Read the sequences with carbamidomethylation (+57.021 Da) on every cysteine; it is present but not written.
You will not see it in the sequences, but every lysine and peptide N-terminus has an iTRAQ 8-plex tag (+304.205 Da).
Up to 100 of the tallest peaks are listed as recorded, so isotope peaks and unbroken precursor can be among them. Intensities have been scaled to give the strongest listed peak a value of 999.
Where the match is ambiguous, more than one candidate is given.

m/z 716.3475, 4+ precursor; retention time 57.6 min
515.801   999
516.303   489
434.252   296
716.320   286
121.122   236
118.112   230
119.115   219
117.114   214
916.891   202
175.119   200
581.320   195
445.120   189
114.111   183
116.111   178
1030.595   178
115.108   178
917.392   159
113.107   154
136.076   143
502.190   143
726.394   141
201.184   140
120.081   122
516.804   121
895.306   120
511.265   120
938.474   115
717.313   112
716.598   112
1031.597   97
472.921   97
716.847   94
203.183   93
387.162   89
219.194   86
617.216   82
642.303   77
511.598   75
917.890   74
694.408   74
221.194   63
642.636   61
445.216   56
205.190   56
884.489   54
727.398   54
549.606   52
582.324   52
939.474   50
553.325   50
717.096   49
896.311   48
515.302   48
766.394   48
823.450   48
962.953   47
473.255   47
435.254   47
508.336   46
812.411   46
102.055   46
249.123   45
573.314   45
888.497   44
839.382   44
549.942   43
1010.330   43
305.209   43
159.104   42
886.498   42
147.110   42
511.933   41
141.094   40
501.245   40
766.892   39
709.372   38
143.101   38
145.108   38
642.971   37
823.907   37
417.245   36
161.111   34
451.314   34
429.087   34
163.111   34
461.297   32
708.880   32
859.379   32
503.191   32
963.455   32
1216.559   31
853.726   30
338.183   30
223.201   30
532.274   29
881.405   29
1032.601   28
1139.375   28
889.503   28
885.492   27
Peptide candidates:
* EFLEDYDDDRDDPKYYR, 99%
PTMs: only the fixed ones; Share of listed intensity explained: 70%; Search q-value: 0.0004; Precursor neutral mass: 2861.361 Da
Fragment assignments: 175.119 = y1, 338.183 = y2, 501.245 = y3, 1030.595 = y5, 515.801 = y5++, 573.314 = y6++, 708.880 = y8++, 472.921 = y8+++, 766.394 = y9++, 511.265 = y9+++, 823.907 = y10++, 549.606 = y10+++, 962.953 = y12++, 642.303 = y12+++, 434.252 = b1, 581.320 = b2, 694.408 = b3, 823.450 = b4, 938.474 = b5, 1216.559 = b7, 859.379 = b11++, 916.891 = b12++, 553.325 = a2, 387.162 = int DDR, 502.190 = int DDDR, 102.055 = Imm-E, 136.076 = Imm-Y, 305.209 = cleaved tag, 113.107 = reporter ion, 114.111 = reporter ion, 115.108 = reporter ion, 116.111 = reporter ion, 117.114 = reporter ion, 118.112 = reporter ion, 119.115 = reporter ion, 121.122 = reporter ion, 435.254 = b1 isotope, 473.255 = y8+++ isotope, 503.191 = int DDDR isotope, 511.598 = y9+++ isotope, 511.933 = y9+++ 2nd isotope, 516.303 = y5++ isotope, 516.804 = y5++ 2nd isotope, 549.942 = y10+++ isotope, 582.324 = b2 isotope, 642.636 = y12+++ isotope, 642.971 = y12+++ 2nd isotope, 709.372 = y8++ isotope, 766.892 = y9++ isotope, 917.392 = b12++ isotope, 917.890 = b12++ 2nd isotope, 939.474 = b5 isotope, 963.455 = y12++ isotope, 1031.597 = y5 isotope, 1032.601 = y5 2nd isotope

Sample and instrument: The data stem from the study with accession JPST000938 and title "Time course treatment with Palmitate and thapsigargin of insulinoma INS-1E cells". Source organism: Rattus rattus. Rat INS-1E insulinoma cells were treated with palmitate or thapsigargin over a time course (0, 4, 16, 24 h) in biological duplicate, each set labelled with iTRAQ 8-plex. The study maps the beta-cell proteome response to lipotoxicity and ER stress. Experimental condition: material: INS-1E insulinoma cells; strain: INS-1E. Digestion was done with trypsin. Mass spectrometer LTQ Orbitrap Velos, fragmentation HCD.